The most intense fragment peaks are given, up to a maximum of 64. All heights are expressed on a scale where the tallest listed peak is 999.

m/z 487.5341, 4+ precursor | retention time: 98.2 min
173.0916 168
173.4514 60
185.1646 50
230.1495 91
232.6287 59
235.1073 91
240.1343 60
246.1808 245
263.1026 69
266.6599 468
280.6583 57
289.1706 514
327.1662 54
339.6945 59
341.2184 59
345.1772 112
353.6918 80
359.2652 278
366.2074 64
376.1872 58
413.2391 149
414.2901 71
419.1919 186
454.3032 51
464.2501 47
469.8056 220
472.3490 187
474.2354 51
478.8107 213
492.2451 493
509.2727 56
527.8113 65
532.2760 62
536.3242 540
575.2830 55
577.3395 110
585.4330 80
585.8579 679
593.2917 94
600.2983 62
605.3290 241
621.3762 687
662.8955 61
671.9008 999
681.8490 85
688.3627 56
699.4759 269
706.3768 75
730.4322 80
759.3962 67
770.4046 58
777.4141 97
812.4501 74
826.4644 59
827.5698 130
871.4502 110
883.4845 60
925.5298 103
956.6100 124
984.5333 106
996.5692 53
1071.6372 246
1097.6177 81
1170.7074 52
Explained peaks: 246.1808 is y2 +VK | 359.2652 is y3 +L | 472.3490 is y4 +I | 585.4330 is y5 +I | 699.4759 is y6 +N | 827.5698 is y7 +K | 414.2901 is y7++ | 956.6100 is y8 +E | 478.8107 is y8++ | 1071.6372 is y9 +D | 536.3242 is y9++ | 1170.7074 is y10 +V | 585.8579 is y10++ | 621.3762 is y11++ +A | 671.9008 is y12++ +T | 230.1495 is b2 +TK | 345.1772 is b3 +D | 173.0916 is b3++ | 492.2451 is b4 +F | 605.3290 is b5 +I | 706.3768 is b6 +T | 353.6918 is b6++ | 777.4141 is b7 +A | 681.8490 is b12++ | 469.8056 is y8-H2O++ | 527.8113 is y9-NH3++ | 577.3395 is y10-NH3++ | 662.8955 is y12-H2O++ | 327.1662 is b3-H2O | 474.2354 is b4-H2O | 688.3627 is b6-H2O | 759.3962 is b7-H2O | 464.2501 is a4 | 235.1073 is DF-CO internal | 263.1026 is DF internal | 341.2184 is NII internal | 376.1872 is DFI internal | 454.3032 is NIIL internal
Candidate peptides:
1) TKDFITAVDEKNIILVK (99%)
Modified residues: none; Monoisotopic mass: 1946.1088 Da; Mass error: -0.8 ppm; Cleavages seen: 14 of 16; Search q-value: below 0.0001; Observed mass: 1946.107 Da; Order not shown by the fragments: T1-K2, V16-K17

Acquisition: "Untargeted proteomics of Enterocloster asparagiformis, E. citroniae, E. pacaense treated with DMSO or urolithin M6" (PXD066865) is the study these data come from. Sample details: material: cell lysate; treatment: vehicle (DMSO); time: 4 h. Digested with trypsin. Mass spectrometer used: Orbitrap Fusion.